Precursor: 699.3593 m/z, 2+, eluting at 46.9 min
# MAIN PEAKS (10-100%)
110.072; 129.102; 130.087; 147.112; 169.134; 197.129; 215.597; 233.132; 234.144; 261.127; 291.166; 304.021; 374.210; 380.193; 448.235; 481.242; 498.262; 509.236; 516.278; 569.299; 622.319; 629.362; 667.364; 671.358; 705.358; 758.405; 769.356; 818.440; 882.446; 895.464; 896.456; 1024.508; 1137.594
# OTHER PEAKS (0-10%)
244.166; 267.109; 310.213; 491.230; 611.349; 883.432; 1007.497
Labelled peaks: 147.112 [y1] | 234.144 [y2] | 291.166 [y3] | 516.278 [y5] | 629.362 [y6] | 758.405 [y7] | 895.464 [y8] | 448.235 [y8++] | 1024.508 [y9] | 1137.594 [y10] | 569.299 [y10++] | 261.127 [b2] | 374.210 [b3] | 769.356 [b6] | 882.446 [b7] | 129.102 [y1-H2O] | 130.087 [y1-NH3] | 498.262 [y5-H2O] | 611.349 [y6-H2O] | 197.129 [b2-CH4SO] | 310.213 [b3-CH4SO] | 705.358 [b6-CH4SO] | 818.440 [b7-CH4SO] | 481.242 [b8-H2O++] | 233.132 [a2] | 667.364 [precursor-CH4SO++] | 267.109 [EH internal] | 380.193 [LEH internal] | 509.236 [LEHE internal] | 110.072 [H immonium]
Proposed sequence: M[Oxidation]ILEHELPQGSK
Posterior probability: 99%
Competing matches: none
Modifications: oxidation on M1; Formula: C60H100N16O20S; Theoretical neutral mass: 1396.7021 Da; Precursor error: +1.4 ppm; Share of listed intensity explained: 85%; Backbone bonds with an ion: 9 of 11; Protein match: ATP phosphoribosyltransferase (HCBAA847_2137, A0AAI8MPF1); Protein positions: 1-12; Organism: Helicobacter cinaedi; Measured neutral mass: 1396.704 Da

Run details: The biological source of the sample is Helicobacter cinaedi CCUG 18818 = ATCC BAA-847. Sample details: strain: ATCC BAA-847. The protease used was trypsin. Spectrometer: Q Exactive HF.